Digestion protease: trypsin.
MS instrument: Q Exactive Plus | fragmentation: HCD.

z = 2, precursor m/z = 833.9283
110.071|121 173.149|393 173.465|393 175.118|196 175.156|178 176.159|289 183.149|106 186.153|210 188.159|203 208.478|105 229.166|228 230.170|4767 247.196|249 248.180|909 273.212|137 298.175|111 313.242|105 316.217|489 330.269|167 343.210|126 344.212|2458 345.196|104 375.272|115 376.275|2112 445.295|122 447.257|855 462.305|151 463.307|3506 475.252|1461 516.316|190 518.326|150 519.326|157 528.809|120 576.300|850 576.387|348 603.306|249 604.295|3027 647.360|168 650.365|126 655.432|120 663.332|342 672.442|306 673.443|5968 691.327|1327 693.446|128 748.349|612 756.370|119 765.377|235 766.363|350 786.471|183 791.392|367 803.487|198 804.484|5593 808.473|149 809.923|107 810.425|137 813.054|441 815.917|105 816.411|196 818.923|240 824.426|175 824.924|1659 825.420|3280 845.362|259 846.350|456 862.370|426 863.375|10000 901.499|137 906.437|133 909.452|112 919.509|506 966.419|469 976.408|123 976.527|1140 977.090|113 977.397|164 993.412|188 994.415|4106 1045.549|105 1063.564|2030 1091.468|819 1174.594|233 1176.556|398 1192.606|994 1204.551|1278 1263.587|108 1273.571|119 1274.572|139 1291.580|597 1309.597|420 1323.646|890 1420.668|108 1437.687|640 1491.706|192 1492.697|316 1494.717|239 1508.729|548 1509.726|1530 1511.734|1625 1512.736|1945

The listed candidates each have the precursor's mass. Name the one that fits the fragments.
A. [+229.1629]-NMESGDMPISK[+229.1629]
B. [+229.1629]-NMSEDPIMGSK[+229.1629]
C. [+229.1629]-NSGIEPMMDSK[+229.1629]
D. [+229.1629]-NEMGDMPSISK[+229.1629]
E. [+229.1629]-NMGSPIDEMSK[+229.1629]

Result: A, [+229.1629]-NMESGDMPISK[+229.1629]. The b and y ions that match come to 20 for A, 10 for B, 6 for C, 10 for D and 8 for E.

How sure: 0.99
Labelled peaks: 230.170 -> tag ion | 298.175 -> internal-PIS | 316.217 -> a1 | 344.212 -> b1 | 376.275 -> y1 | 445.295 -> y2-H2O | 447.257 -> a2 | 463.307 -> y2 | 475.252 -> b2 | 576.300 -> a3 | 576.387 -> y3 | 604.295 -> b3 | 655.432 -> y4-H2O | 663.332 -> a4 | 673.443 -> y4 | 691.327 -> b4 | 748.349 -> b5 | 786.471 -> y5-H2O | 804.484 -> y5 | 824.924 -> precursor-H2O^2+ | 825.420 -> precursor-NH3^2+ | 845.362 -> b6-H2O | 846.350 -> b6-NH3 | 863.375 -> b6 | 901.499 -> y6-H2O | 919.509 -> y6 | 966.419 -> a7 | 976.408 -> b7-H2O | 976.527 -> y7 | 977.397 -> b7-NH3 | 994.415 -> b7 | 1045.549 -> y8-H2O | 1063.564 -> y8 | 1091.468 -> b8 | 1174.594 -> y9-H2O | 1176.556 -> a9 | 1192.606 -> y9 | 1204.551 -> b9 | 1263.587 -> a10 | 1273.571 -> b10-H2O | 1274.572 -> b10-H2O isotope | 1291.580 -> b10 | 1323.646 -> y10